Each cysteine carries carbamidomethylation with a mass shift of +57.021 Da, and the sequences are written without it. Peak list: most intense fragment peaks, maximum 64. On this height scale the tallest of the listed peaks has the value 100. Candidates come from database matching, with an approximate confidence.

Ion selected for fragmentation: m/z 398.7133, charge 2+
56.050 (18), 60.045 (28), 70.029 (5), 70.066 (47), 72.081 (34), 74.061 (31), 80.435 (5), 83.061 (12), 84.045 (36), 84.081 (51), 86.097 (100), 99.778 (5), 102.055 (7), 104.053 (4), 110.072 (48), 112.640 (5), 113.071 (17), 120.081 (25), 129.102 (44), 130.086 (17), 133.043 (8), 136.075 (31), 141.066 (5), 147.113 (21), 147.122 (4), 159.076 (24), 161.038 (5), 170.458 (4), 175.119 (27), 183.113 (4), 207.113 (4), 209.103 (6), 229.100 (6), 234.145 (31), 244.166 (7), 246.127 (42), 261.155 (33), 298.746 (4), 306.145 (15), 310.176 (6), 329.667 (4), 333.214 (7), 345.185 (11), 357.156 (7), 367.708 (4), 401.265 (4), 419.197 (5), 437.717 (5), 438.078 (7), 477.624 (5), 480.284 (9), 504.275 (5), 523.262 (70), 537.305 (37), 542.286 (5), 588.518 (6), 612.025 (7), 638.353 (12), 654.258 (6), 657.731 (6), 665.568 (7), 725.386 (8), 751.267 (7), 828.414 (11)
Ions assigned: y1+ +K = 147.113 | y2+ +S = 234.145 | y3+ +V = 333.214 | y4+ +F = 480.284 | y5+ +G = 537.305 | y6+ +T = 638.353 | y7+ +S = 725.386 | b2+ +AS = 159.076 | y1-H2O+ = 129.102 | y1-NH3+ = 130.086 | b2-H2O+ = 141.066 | internal-TGF = 306.145 | S immonium = 60.045 | V immonium = 72.081 | T immonium = 74.061 | K-NH3 immonium = 84.081 | F immonium = 120.081
Putative peptide: ASTGFVSK
ID confidence: 0.99
Modifications: none
Molecular formula: C35H57N9O12
Calculated monoisotopic mass: 795.4127 Da
Error: -0.8 ppm
Bonds covered: 7 of 7
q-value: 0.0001
From protein: Calcium-transporting ATPase (A0A5K4FAG2)
Species: Schistosoma mansoni
Order not fixed by the main ion series: none

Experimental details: Species: Schistosoma mansoni. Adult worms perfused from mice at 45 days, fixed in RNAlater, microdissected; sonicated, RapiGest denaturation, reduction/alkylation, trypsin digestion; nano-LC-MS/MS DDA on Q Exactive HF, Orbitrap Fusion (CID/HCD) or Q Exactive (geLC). Sample conditions: material: esophageal fragment; time: adult, 45 days after mouse infection. Cleavage enzyme: trypsin.